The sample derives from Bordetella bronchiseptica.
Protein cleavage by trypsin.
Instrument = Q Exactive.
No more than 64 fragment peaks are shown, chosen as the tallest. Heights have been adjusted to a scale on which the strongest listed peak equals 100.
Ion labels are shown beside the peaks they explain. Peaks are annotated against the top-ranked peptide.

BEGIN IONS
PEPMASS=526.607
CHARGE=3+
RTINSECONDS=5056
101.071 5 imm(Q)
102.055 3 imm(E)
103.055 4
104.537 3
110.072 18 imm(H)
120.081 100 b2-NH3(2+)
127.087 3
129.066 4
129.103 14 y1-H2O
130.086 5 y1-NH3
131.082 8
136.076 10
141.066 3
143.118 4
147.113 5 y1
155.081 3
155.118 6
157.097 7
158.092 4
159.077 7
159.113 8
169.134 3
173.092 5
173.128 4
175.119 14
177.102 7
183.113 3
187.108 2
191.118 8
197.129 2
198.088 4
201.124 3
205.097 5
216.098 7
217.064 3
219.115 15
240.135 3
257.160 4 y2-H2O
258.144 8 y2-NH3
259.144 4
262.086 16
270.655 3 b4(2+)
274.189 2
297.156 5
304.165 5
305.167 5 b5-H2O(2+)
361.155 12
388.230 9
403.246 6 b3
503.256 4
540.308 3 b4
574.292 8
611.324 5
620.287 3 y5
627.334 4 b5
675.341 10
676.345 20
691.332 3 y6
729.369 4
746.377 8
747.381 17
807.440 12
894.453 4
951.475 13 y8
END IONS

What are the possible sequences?
RVFHSLFATEDQK
Certainty: high, 99%
Probable co-eluting peptide: VGFATADNVR/2 at m/z 525.27, with 157.097 -> b2, 175.119 -> y1, 274.189 -> y2, 304.165 -> b3, 388.230 -> y3, 503.256 -> y4, 574.292 -> y5, 675.341 -> y6, 746.377 -> y7